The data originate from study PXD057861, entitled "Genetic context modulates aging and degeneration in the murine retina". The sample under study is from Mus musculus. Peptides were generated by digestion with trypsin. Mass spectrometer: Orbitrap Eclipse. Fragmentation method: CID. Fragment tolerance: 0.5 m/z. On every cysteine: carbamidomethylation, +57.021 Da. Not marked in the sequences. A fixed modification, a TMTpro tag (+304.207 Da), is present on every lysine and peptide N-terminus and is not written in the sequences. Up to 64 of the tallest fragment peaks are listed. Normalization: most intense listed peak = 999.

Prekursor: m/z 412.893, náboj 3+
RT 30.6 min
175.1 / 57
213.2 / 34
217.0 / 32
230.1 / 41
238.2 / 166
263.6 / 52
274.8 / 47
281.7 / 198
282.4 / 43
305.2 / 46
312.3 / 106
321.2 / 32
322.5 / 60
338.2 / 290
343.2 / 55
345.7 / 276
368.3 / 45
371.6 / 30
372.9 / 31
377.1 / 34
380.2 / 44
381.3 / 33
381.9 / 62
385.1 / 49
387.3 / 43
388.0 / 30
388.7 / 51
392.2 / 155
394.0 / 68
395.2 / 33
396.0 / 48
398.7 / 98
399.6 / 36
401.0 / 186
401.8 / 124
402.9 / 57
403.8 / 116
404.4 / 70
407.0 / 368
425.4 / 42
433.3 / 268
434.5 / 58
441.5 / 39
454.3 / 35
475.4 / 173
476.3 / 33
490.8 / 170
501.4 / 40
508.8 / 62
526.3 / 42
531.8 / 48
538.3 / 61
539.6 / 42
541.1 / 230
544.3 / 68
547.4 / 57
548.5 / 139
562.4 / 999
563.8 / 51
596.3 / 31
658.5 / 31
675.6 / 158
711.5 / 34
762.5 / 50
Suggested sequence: QELSHYR (secure, 99%)
Modified residues: only the fixed ones
Formula: C48[13C]7H86N14[15N]2O16
Calculated monoisotopic mass: 1235.6583 Da
Explained intensity: 44%
Bonds covered: 2 of 6
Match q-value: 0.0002
Protein's organism: Mus musculus
Precursor neutral mass: 1235.657 Da
Peak identities: 238.2 = y3++; 281.7 = y4++ or b2++; 321.2 = y2-NH3; 338.2 = y2 or y5++; 407.0 = p-H2O+++; 433.3 = b1; 434.5 = b1 13C; 475.4 = y3; 476.3 = y3 13C; 562.4 = y4 or b2; 675.6 = b3 or y5; 762.5 = b4